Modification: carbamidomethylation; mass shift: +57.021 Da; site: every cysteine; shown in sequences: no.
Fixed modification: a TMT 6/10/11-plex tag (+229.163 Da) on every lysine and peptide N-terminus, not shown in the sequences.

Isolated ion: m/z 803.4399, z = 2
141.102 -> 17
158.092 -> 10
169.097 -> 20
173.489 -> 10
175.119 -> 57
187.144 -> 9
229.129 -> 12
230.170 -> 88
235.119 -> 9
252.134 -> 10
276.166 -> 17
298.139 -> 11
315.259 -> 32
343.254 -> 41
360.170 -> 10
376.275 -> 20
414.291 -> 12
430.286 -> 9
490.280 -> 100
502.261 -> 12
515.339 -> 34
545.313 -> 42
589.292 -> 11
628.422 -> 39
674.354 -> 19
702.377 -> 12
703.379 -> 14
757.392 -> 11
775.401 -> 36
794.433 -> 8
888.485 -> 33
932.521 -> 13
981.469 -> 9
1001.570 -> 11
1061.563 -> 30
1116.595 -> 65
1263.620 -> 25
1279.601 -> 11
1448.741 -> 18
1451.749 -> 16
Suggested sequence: LSDETLLDIMAR, near certain
Molecular formula: C66[13C]4H121N16[15N]O23S | Calculated monoisotopic mass: 1604.8646 Da | Backbone bonds with an ion: 9 of 11 | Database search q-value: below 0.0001 | Measured neutral mass: 1604.865 Da
Matched peaks:
y4 490.280
intact tag 230.170
b8 1116.595
y1 175.119
b3 545.313
b1 343.254
b5 775.401
b6 888.485
a1 315.259
y9 1061.563
y11 1263.620
b4 674.354
y8 932.521
y2-NH3 229.129
b5-H2O 757.392
b7 1001.570
y3-NH3 360.170
y1-NH3 158.092
b2 430.286
p-H2O^2 794.433

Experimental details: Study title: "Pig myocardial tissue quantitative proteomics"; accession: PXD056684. Sample source (organism): Sus scrofa domesticus. Sample details: strain: Large White; material: myocardial tissue. Peptides were generated by digestion with trypsin. Instrument = Orbitrap Fusion; fragmentation = HCD.